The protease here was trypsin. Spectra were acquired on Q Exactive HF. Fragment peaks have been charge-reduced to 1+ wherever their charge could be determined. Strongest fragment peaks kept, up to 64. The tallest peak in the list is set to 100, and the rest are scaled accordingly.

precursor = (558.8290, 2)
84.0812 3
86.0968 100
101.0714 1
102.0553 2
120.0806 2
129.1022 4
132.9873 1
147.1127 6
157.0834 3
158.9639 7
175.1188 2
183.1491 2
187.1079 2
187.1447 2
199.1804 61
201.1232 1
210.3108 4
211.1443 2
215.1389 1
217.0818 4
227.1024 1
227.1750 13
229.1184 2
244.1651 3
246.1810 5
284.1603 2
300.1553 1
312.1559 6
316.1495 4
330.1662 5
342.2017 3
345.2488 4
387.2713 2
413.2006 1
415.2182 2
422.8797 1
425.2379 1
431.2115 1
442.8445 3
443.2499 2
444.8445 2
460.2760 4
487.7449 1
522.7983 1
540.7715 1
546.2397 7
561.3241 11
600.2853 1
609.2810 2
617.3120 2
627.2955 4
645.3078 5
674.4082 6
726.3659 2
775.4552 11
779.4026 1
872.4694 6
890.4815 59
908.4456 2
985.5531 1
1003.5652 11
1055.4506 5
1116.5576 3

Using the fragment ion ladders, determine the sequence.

Since the precursor at m/z 558.8290 has charge 2+, its neutral mass is 1115.643 Da.

y series (read from the C-terminus; start 19.018, water plus a proton):
y1 147.1127: +128.0949 = K
y2 246.1810: +99.0683 = V
y3 345.2488: +99.0678 = V
y4 460.2760: +115.0272 = D
y5 561.3241: +101.0481 = T
y6 674.4082: +113.0841 = L/I
y7 775.4552: +101.0470 = T
y8 890.4815: +115.0263 = D
y9 1003.5652: +113.0837 = L/I
MH+ minus the last y ion: 113.09 = L/I

b series, read from the N-terminus, beginning at a proton (1.007):
b2 227.1750: +226.1677 = possibly L/I + L/I
b3 342.2017: +115.0267 = D
b4 443.2499: +101.0482 = T

We match the spectrum to IIDTITDVVK, calculated mass 1115.644 Da. Caveat: nothing in these steps tells L from I.

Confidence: almost certain
Fragment ions:
- 84.0812: imm. K-NH3
- 86.0968: imm. L/I
- 129.1022: y(1)-H2O
- 147.1127: y(1)
- 187.1447: int. TI-CO
- 199.1804: a(2)
- 201.1232: int. ID-CO
- 215.1389: int. TI
- 217.0818: int. DT
- 227.1750: b(2)
- 229.1184: int. ID
- 246.1810: y(2)
- 312.1559: int. IDT-H2O
- 316.1495: int. TDV
- 330.1662: int. IDT
- 342.2017: b(3)
- 345.2488: y(3)
- 415.2182: int. TDVV
- 425.2379: b(4)-H2O
- 431.2115: int. DTIT
- 443.2499: b(4)
- 460.2760: y(4)
- 561.3241: y(5)
- 674.4082: y(6)
- 775.4552: y(7)
- 872.4694: y(8)-H2O
- 890.4815: y(8)
- 985.5531: y(9)-H2O
- 1003.5652: y(9)